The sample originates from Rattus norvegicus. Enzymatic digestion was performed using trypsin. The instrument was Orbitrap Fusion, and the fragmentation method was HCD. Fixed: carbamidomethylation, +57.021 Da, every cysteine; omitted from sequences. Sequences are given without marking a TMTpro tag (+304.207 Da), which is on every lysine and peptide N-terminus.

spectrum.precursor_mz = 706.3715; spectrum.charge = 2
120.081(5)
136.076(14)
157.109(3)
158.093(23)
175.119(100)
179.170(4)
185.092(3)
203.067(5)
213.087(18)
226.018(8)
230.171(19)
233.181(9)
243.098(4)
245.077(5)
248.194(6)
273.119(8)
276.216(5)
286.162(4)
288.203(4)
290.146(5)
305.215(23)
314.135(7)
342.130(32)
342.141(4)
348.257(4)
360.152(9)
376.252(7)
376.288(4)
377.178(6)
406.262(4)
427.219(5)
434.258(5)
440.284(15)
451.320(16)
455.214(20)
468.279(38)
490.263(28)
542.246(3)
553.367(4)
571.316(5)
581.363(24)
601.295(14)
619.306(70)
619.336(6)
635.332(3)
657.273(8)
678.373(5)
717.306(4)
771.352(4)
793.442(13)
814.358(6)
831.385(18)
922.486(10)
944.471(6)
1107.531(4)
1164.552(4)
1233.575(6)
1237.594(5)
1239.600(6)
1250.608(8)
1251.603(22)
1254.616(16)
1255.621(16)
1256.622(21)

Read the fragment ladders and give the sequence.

The neutral mass of the precursor (m/z 706.3715, 2+) is 1410.728 Da.

y series read C-terminus first; origin at water plus a proton (19.018):
y1 175.119: +156.101 = R
y2 290.146: +115.027 = D
y3 377.178: +87.032 = S
y4 490.263: +113.085 = L/I
y5 619.306: +129.043 = E
y7 831.385: +212.079 = a gap, perhaps D + P
y8 944.471: +113.086 = L/I
From the last y ion to the intact peptide (MH+): 467.26 = Y with the terminal +304.21

b fragments, read from the N-terminus, starting with one proton (1.007):
b1 468.279: +467.272 = Y with the terminal +304.21
b2 581.363: +113.084 = L/I
b4 793.442: +212.079 = a gap, perhaps D + P
b5 922.486: +129.044 = E

Reading, N- to C-terminus: YL{212.079}ELSDR (unresolved stretches are given as masses). I and L are not distinguished.

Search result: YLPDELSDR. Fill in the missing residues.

PD weighs 212.080, for the gap of 212.079.
The peptide's calculated mass is 1410.732 Da.

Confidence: 99%
Fragment annotation: y1 = 175.12 | y2 = 290.15 | y3 = 377.18 | y4 = 490.26 | y5 = 619.31 | y7 = 831.39 | y8 = 944.47 | b1 = 468.28 | b2 = 581.36 | b4 = 793.44 | b5 = 922.49 | y1-H2O = 157.11 | y1-NH3 = 158.09 | y2-NH3 = 273.12 | y3-NH3 = 360.15 | y5-H2O = 601.30 | y6-NH3 = 717.31 | y7-NH3 = 814.36 | a1 = 440.28 | a2 = 553.37 | internal-PD-CO = 185.09 | internal-SD = 203.07 | internal-PD = 213.09 | internal-DE = 245.08 | internal-PDE = 342.13 | internal-LPDE = 455.21 | internal-PDELS = 542.25 | internal-PDELSD = 657.27 | immonium Y = 136.08 | tag ion = 305.22